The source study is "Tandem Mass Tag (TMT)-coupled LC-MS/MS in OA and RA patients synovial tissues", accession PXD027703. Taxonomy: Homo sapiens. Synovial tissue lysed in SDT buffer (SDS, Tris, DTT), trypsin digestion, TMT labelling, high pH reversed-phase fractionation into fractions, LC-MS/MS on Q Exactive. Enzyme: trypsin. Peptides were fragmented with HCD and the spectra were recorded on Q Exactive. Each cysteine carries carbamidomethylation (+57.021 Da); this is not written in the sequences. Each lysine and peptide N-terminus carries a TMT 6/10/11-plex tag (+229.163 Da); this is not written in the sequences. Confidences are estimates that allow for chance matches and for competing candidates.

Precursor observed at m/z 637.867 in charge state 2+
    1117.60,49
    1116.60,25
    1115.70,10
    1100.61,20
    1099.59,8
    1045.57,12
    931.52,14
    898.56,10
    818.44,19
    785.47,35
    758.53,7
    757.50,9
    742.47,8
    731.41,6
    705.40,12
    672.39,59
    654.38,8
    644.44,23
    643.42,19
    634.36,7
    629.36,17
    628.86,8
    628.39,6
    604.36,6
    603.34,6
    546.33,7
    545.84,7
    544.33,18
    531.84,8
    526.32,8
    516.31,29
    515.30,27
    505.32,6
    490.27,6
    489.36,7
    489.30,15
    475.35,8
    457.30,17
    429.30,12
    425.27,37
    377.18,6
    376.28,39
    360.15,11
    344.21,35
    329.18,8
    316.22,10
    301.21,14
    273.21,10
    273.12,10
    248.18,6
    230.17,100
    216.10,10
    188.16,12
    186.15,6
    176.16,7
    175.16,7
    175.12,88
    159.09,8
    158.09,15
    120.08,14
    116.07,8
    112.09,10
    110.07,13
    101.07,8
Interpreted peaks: Imm-Q (101.07); Imm-R-NH3 (112.09); y1-NH3 (158.09); y1 (175.12); int. SQ (216.10); whole tag (230.17); y2-NH3 (273.12); a1 (316.22); int. LSQ (329.18); b1 (344.21); y3-NH3 (360.15); y3 (377.18); a2 (429.30); b2 (457.30); y4 (490.27); b3-H2O (526.32); b3 (544.33); p-H2O^2 (628.86); b4-H2O (654.38); b4 (672.39); y6 (731.41); b5 (785.47); y7 (818.44); b6 (898.56); y8 (931.52); b8 (1100.61)
Leading candidate: NLSQILSDR
Estimated confidence: almost certain, 99%
Modifications: only the fixed ones; Elemental formula: C51[13C]4H96N15[15N]O18; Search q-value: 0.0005; From protein: Stomatin (STOM, P27105); Observed mass: 1273.719 Da; Residues the ladder does not order: S7-D8